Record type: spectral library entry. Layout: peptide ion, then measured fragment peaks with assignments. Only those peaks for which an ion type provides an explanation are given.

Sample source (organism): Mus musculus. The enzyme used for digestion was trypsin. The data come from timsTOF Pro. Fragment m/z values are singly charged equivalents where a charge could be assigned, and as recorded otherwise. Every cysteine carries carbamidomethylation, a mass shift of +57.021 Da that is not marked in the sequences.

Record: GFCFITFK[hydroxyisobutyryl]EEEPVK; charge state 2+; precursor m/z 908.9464
    343.234(18) y3
    365.130(8) b3
    472.281(3) y4
    512.193(26) b4
    597.288(28) a5
    601.317(11) y5
    625.281(33) b5
    726.330(16) b6
    730.363(26) y6
    873.399(21) b7
    944.495(27) y7
    1087.519(5) b8
    1091.560(45) y8
    1192.614(54) y9
    1305.689(13) y10
    1452.769(6) y11
    1612.799(15) y12
    1816.887(100) precursor
Confidence: probable, 90%